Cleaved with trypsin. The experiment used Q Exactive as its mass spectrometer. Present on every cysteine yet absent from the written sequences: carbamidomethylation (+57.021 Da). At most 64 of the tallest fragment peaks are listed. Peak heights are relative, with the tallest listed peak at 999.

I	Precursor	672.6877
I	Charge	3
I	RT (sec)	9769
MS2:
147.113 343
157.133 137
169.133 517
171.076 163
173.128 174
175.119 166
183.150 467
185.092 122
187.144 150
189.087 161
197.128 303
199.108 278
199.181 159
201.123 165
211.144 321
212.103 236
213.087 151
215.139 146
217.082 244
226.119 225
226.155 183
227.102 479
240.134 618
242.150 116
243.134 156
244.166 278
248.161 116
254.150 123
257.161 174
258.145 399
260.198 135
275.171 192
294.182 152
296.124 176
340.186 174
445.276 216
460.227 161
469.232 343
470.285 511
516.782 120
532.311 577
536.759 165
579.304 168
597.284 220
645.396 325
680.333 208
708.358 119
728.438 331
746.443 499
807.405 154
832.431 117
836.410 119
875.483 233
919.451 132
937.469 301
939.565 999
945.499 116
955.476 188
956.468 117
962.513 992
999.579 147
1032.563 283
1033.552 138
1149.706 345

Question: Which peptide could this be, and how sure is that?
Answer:
- EKPELEQTVSETLSGLQK (prob. 99%)

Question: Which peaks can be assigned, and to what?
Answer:
  147.113 y1
  275.171 y2
  445.276 y4
  532.311 y5
  645.396 y6
  746.443 y7
  875.483 y8
  962.513 y9
  258.145 b2
  955.476 b8
  257.161 y2-H2O
  728.438 y7-H2O
  945.499 y9-NH3
  240.134 b2-H2O
  708.358 b6-H2O
  836.410 b7-H2O
  937.469 b8-H2O
  469.232 b8-H2O^2
  340.186 int(PEL)
  597.284 int(PELEQ)

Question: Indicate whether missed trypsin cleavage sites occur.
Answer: No missed cleavages.